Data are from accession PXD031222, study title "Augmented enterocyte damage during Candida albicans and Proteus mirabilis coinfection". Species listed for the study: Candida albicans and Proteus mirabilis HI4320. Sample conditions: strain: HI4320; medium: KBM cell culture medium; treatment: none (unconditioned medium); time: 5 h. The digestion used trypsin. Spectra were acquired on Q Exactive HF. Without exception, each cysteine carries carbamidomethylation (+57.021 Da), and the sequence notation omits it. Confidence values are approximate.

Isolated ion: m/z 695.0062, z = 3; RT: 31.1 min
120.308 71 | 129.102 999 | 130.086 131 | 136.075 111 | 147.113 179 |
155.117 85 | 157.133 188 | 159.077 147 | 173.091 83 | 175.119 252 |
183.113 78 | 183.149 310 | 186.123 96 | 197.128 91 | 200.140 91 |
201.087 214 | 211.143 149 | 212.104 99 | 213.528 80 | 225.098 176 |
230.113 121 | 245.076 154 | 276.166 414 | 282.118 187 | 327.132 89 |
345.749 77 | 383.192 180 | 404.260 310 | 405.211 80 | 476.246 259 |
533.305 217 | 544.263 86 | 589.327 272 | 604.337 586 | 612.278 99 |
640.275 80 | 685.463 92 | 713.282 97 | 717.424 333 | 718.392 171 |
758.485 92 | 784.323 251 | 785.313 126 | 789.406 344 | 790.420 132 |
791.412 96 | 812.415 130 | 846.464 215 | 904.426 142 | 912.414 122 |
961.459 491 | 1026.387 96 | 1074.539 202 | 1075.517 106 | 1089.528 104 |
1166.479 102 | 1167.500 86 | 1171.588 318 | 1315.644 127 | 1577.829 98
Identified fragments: y1 +K = 147.113; y3 +TR = 404.260; y4 +E = 533.305; y5 +A = 604.337; y6 +I = 717.424; y7 +E = 846.464; b3 +AGT = 230.113; b7 = 640.275; b9 +GS = 784.323; y1-18 = 129.102; y1-17 = 130.086; b3-18 = 212.104; a7 = 612.278; int SHG = 282.118; int PLGD = 383.192
ID: AGTADSHGSPLGDAEIAETRK
Reliability: high, 90%
Chemical formula: C85H139N27O34
Cleavages seen: 9 of 20
Source protein: Transketolase (tktA, B4EUH6)
Organism: Proteus mirabilis
Neutral mass: 2081.997 Da
Order not shown by the fragments: A1-T3, A4-H7, G8-S9, P10-A14, T19-R20